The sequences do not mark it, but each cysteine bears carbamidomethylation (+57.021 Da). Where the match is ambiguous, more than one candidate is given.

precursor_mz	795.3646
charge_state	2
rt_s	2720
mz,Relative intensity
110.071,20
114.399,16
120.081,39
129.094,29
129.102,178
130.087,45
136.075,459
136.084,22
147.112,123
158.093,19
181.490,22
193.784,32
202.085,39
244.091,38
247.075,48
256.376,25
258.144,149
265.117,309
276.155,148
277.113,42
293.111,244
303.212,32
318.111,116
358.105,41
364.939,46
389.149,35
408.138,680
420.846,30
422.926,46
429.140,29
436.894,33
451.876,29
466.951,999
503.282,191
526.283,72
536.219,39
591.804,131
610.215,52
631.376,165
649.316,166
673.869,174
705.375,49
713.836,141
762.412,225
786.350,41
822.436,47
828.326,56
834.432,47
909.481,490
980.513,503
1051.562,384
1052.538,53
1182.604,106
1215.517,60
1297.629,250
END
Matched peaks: y1 +K = 147.112, y2 +E = 276.155, y5 +GAV = 503.282, y6 +K = 631.376, y7 +M = 762.412, y8 +F = 909.481, y9 +A = 980.513, y10 +A = 1051.562, y10^2 = 526.283, y11 +M = 1182.604, y11^2 = 591.804, y12 +D = 1297.629, y12^2 = 649.316, y13^2 +E = 713.836, b2 +YE = 293.111, b3 +D = 408.138, b5 +MA = 610.215, b7 +AF = 828.326, b11 = 1215.517, y1-H2O = 129.102, y1-NH3 = 130.087, y2-H2O = 258.144, a2 = 265.117, internal-DM = 247.075, internal-DMA = 318.111, internal-DMAA = 389.149, imm. F = 120.081, imm. Y = 136.075
Hits: {"YEDMAAFMKGAVEK": "secure, 99%"}
Formula: C70H108N16O22S2
Intensity explained: 73%
Source protein: 14-3-3 protein sigma (SFN, P31947)
Protein positions: 19-32
Taxon: Homo sapiens
Measured neutral mass: 1588.715 Da
Residues the ladder does not order: G10-A11

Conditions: In terms of species, the sample is from Homo sapiens. Enzyme used for proteolysis: trypsin. The method of fragmentation was HCD.